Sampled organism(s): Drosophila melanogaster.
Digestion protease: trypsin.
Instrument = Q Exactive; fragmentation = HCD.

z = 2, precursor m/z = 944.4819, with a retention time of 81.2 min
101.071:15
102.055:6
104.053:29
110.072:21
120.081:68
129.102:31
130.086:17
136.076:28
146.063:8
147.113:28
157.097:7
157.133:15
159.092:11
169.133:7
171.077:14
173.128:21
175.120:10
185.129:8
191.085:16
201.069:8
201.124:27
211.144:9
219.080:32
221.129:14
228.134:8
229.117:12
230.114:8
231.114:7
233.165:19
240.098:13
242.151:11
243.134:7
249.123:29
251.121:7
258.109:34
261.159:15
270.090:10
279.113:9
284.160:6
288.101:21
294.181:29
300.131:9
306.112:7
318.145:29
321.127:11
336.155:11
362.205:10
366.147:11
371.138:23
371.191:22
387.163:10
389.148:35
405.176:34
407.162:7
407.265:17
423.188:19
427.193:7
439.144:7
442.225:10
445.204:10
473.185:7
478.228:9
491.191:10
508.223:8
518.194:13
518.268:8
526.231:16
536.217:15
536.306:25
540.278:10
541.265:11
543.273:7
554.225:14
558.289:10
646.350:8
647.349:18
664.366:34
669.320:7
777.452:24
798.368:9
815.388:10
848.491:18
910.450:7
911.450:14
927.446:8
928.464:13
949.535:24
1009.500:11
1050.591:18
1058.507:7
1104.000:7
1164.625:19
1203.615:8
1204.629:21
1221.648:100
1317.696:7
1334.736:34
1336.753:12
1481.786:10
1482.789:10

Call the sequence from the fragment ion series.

Precursor neutral mass is 1886.949 Da (m/z 944.4819, charge state 2+).

The y ladder begins at 19.018 (water plus a proton) and is read from the C-terminus:
y1 147.113: +128.095 = K
y2 294.181: +147.068 = F
y3 407.265: +113.084 = L/I
y4 536.306: +129.041 = E
y5 664.366: +128.060 = Q
y6 777.452: +113.086 = L/I
y7 848.491: +71.039 = A
y8 949.535: +101.044 = T
y9 1050.591: +101.056 = T
y10 1164.625: +114.034 = N
y11 1221.648: +57.023 = G
y12 1334.736: +113.088 = L/I
Subtract the last y ion from the whole peptide (MH+): 553.22 = residues not identified by this step

The b ions, taken from the N-terminus, build up from a proton (1.007):
b2 219.080: +218.073 = tentatively A + M(+15.99), or M + S, order unknown
b3 306.112: +87.032 = S
b4 407.162: +101.050 = T
b5 554.225: +147.063 = F

Putting the steps together: {218.073}STFLGNTTALQELFK. This is not a full sequence. I and L are not distinguished.

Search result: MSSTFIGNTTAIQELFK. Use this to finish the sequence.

Gap 218.073 -> MS (218.073)
The peptide's calculated mass is 1886.945 Da.

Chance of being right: 99%
Marked peaks:
  101.071 immonium Q
  102.055 immonium E
  104.053 immonium M
  120.081 immonium F
  129.102 y1-H2O
  130.086 y1-NH3
  147.113 y1
  157.133 internal-AI-CO
  185.129 internal-AI
  191.085 a2
  201.069 b2-H2O
  219.080 b2
  221.129 internal-TF-CO
  230.114 internal-QE-CO
  231.114 internal-TF-H2O
  233.165 internal-FI-CO
  240.098 internal-QE-H2O
  242.151 internal-IQ
  243.134 internal-EL
  249.123 internal-TF
  258.109 internal-QE
  261.159 internal-FI
  288.101 b3-H2O
  294.181 y2
  306.112 b3
  318.145 internal-STF-H2O
  336.155 internal-STF
  362.205 internal-TFI
  371.191 internal-IQE
  389.148 b4-H2O
  407.162 b4
  407.265 y3
  423.188 internal-SSTF
  526.231 a5
  536.217 b5-H2O
  536.306 y4
  554.225 b5
  646.350 y5-H2O
  664.366 y5
  777.452 y6
  848.491 y7
  949.535 y8
  1050.591 y9
  1164.625 y10
  1204.629 y11-NH3
  1221.648 y11
  1317.696 y12-NH3
  1334.736 y12